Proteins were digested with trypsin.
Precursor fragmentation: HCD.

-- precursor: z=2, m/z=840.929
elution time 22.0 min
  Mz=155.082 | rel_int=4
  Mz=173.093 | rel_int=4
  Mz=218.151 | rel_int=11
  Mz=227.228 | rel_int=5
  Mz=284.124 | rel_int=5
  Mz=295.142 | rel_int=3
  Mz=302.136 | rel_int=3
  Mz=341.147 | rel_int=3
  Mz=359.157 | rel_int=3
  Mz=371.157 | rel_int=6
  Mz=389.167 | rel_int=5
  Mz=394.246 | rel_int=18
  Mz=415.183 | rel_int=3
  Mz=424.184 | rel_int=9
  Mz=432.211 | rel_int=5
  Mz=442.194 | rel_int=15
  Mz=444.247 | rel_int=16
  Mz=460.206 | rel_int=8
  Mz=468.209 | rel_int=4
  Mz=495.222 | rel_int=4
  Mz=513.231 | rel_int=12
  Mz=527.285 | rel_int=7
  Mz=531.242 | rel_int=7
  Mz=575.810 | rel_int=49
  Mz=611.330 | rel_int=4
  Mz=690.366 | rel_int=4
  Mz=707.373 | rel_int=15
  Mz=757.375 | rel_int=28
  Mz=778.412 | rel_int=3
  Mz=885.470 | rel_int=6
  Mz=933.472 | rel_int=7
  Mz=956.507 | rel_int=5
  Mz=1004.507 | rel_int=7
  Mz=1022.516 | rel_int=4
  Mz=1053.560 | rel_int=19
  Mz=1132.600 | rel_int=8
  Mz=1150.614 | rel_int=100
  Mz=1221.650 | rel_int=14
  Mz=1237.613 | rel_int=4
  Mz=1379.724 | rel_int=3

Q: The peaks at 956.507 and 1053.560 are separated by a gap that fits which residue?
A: Taking the difference yields 97.053, in agreement with proline (P), residue mass 97.053.

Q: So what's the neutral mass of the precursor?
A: 1679.843 Da. Working: subtract the proton mass 1.00728 from the m/z, then multiply by 2.

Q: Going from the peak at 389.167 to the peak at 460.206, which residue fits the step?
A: A gap of 71.039 fits alanine (A), residue mass 71.037.

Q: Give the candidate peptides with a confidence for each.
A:
  ATESAAPPAKPSEPEAK - almost certain

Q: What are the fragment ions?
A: 155.082 [b2-H2O], 173.093 [b2], 218.151 [y2], 284.124 [b3-H2O], 302.136 [b3], 359.157 [int ESAA], 371.157 [b4-H2O], 389.167 [b4], 394.246 [int PPAK], 432.211 [a5], 442.194 [b5-H2O], 444.247 [y4], 460.206 [b5], 513.231 [b6-H2O], 527.285 [y10^2], 531.242 [b6], 575.810 [y11^2], 611.330 [y12^2], 690.366 [y14^2], 757.375 [y7], 885.470 [y8], 956.507 [y9], 1004.507 [b11-NH3], 1053.560 [y10], 1132.600 [y11-H2O], 1150.614 [y11], 1221.650 [y12], 1237.613 [b13], 1379.724 [y14]